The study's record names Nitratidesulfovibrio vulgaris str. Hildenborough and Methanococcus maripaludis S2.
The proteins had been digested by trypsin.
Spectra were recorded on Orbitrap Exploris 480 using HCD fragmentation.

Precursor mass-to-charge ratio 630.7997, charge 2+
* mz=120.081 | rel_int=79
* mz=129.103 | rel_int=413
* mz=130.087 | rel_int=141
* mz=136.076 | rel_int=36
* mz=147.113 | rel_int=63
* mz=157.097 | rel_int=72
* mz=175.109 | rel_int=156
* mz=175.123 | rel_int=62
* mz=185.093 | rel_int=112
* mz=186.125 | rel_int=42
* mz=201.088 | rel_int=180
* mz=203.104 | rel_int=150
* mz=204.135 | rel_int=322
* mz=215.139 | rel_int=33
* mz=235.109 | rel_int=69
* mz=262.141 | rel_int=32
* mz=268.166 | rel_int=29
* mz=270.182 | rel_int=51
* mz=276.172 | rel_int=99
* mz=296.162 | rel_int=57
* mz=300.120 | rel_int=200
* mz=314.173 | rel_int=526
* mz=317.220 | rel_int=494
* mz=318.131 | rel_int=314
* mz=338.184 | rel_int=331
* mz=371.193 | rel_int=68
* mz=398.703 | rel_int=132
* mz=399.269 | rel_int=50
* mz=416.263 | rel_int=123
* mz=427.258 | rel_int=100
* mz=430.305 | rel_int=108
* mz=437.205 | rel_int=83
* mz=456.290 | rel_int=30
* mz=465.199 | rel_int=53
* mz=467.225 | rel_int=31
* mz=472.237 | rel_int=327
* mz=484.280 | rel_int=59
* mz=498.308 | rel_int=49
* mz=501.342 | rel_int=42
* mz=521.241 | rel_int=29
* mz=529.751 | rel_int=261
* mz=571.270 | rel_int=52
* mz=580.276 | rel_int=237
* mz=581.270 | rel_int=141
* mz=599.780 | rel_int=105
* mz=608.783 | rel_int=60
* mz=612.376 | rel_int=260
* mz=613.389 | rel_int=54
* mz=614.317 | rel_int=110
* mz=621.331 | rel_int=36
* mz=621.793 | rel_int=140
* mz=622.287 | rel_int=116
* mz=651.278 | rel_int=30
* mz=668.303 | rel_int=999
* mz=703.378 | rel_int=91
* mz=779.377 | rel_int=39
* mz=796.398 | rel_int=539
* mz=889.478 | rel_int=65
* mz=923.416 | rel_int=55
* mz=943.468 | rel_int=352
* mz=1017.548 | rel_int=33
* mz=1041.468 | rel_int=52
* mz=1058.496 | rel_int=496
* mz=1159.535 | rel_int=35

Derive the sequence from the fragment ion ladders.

Precursor (2+) at m/z 630.7997: neutral mass 1259.585 Da.

y series, read from the C-terminus, beginning at water plus a proton (19.018):
y2 338.184: +319.166 = a gap (could be R + Y, in either order)
y3 467.225: +129.041 = E
y4 581.270: +114.045 = N
y5 668.303: +87.033 = S
y6 796.398: +128.095 = K
y7 943.468: +147.070 = F
y8 1058.496: +115.028 = D
y9 1159.535: +101.039 = T
Remaining mass between the last y ion and MH+: 101.06 = T

b series, N-terminal residue first, counted from a proton (1.007):
b2 203.104: +202.097 = a gap (could be A + M, or C + V, or T + T, in either order)
b3 318.131: +115.027 = D
b4 465.199: +147.068 = F
b(n) 923.416: +458.217 = an unresolved gap
Remaining mass between the last b ion and MH+ - H2O: 319.17 = a gap (could be R + Y, in either order)

These singly charged ions give only part of the sequence: TTDFKSNE{319.166}.

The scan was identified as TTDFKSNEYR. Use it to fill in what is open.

319.166 Da is YR, whose residues add up to 319.164.
Its calculated mass is 1259.578 Da, and the precursor gives 1259.585.

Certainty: confident
Annotated peaks: {"imm. F": 120.08, "imm. Y": 136.08, "a2": 175.11, "b2-H2O": 185.09, "b2": 203.10, "internal-FK": 276.17, "b3-H2O": 300.12, "b3": 318.13, "y2": 338.18, "y6^2": 398.70, "a4": 437.21, "b4": 465.20, "y3": 467.23, "y7^2": 472.24, "y8-NH3^2": 521.24, "y8^2": 529.75, "y9-H2O^2": 571.27, "y9^2": 580.28, "y4": 581.27, "precursor-H2O^2": 621.79, "precursor-NH3^2": 622.29, "y5-NH3": 651.28, "y5": 668.30, "y6-NH3": 779.38, "y6": 796.40, "b8": 923.42, "y7": 943.47, "y8-NH3": 1041.47, "y8": 1058.50, "y9": 1159.54}